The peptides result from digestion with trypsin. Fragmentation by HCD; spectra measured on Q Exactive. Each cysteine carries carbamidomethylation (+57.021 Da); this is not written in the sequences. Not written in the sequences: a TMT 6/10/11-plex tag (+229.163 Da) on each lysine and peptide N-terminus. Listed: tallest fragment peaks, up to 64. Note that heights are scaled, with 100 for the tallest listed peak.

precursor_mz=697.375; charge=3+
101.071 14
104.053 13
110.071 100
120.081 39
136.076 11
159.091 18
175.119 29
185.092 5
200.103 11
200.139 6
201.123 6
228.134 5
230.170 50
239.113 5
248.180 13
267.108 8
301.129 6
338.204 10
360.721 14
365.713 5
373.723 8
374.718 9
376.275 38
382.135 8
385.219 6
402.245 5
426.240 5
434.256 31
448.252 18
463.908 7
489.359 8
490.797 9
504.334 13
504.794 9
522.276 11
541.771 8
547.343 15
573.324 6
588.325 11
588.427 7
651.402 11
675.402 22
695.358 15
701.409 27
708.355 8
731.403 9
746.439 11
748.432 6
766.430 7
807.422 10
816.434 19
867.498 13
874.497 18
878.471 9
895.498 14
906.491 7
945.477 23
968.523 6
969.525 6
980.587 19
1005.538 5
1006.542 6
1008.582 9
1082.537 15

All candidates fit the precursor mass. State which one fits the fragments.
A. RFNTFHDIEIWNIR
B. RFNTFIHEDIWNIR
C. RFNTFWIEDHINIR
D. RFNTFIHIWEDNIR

RFNTFIHEDIWNIR (B).

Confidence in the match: 99%
Fragment assignments:
* 175.119 = y1
* 402.245 = y3
* 588.325 = y4
* 701.409 = y5
* 816.434 = y6
* 945.477 = y7
* 1082.537 = y8
* 541.771 = y8++
* 748.432 = b4
* 374.718 = b4++
* 895.498 = b5
* 448.252 = b5++
* 1008.582 = b6
* 504.794 = b6++
* 573.324 = b7++
* 695.358 = b9++
* 385.219 = y3-NH3
* 731.403 = b4-NH3
* 365.713 = b4-H2O++
* 878.471 = b5-NH3
* 867.498 = a5
* 980.587 = a6
* 200.139 = internal NI-CO
* 228.134 = internal NI
* 239.113 = internal HE-CO
* 267.108 = internal HE
* 301.129 = internal WN
* 382.135 = internal HED
* 110.071 = imm H
* 120.081 = imm F
* 159.091 = imm W
* 230.170 = intact tag